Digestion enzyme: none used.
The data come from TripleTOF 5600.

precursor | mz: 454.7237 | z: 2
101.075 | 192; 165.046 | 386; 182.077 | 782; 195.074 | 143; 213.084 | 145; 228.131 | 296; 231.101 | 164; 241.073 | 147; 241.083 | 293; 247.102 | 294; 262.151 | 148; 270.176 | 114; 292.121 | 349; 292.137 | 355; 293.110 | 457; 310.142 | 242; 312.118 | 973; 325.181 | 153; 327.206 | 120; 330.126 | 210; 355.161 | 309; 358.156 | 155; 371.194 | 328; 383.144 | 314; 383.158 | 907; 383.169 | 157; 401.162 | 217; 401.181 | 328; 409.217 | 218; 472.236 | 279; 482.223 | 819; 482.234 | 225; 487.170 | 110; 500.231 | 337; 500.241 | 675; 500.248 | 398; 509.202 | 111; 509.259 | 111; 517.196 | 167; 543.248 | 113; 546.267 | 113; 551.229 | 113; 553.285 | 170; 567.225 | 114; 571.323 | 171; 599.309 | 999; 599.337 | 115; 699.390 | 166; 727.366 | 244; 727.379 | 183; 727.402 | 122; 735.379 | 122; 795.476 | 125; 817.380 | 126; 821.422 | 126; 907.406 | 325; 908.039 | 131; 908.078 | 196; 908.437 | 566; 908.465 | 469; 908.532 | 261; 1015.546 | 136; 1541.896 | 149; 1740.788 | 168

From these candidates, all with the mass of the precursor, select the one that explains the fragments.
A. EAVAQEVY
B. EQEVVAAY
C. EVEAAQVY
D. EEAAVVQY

Candidate D. Tally of matched b and y ions: 3 for A, 2 for B, 5 for C and 8 for D.

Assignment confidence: 99%
Peak identities:
m/z 182.077: y1
m/z 231.101: a2
m/z 241.083: b2-H2O
m/z 270.176: AVV internal
m/z 293.110: y2-NH3
m/z 310.142: y2
m/z 312.118: b3-H2O
m/z 327.206: VVQ internal
m/z 330.126: b3
m/z 371.194: EAAV internal
m/z 383.158: b4-H2O
m/z 401.162: b4
m/z 409.217: y3
m/z 472.236: a5
m/z 482.223: b5-H2O
m/z 500.231: b5
m/z 599.309: b6
m/z 727.366: b7
m/z 908.437: precursor